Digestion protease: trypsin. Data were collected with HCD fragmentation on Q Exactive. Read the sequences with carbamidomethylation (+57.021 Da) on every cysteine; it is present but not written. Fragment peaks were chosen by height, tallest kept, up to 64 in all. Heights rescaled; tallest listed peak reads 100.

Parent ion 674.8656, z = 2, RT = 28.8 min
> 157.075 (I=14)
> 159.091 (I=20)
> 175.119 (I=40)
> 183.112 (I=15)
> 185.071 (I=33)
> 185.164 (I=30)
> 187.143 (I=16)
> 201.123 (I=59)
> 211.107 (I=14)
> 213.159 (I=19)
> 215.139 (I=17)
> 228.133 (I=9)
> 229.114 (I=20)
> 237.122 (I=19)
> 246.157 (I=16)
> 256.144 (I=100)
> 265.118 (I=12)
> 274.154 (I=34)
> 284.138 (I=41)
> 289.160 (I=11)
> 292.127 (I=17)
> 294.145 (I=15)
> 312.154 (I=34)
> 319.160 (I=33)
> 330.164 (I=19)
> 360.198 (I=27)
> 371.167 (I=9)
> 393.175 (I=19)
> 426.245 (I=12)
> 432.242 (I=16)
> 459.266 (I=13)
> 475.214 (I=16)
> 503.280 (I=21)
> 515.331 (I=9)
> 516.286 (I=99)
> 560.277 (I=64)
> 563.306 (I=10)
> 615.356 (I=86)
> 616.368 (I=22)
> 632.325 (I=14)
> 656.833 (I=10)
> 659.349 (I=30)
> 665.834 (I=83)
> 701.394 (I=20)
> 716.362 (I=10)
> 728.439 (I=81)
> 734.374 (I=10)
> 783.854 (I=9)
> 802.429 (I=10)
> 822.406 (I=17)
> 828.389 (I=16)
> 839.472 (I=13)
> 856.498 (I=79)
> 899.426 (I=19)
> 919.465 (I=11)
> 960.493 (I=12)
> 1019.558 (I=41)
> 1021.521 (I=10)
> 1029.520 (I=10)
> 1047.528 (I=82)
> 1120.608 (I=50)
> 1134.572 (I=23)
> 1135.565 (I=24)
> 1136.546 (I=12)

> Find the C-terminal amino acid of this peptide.
Residue: arginine (R).

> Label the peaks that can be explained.
y1+ +R 175.119, y2+ +N 289.160, y3+ +A 360.198, y4+ +V 459.266, y5+ +G 516.286, y6+ +V 615.356, y7+ +L 728.439, y8+ +Q 856.498, y9+ +Y 1019.558, y10+ +T 1120.608, b2+ +EV 229.114, b3+ +T 330.164, b6+ +YQL 734.374, y8-NH3+ 839.472, b2-H2O+ 211.107, b3-H2O+ 312.154, b4-H2O+ 475.214, b6-H2O+ 716.362, a2+ 201.123, internal LV-CO 185.164, internal LV 213.159, internal GVA 228.133, internal TY-CO 237.122, internal TY 265.118, internal YQ 292.127, internal TYQ 393.175

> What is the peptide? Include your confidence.
EVTYQLVGVANR
Probability correct: 99%

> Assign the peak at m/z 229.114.
The m/z 229.114 peak is b2+, meaning the first 2 residues (EV), charge 1+.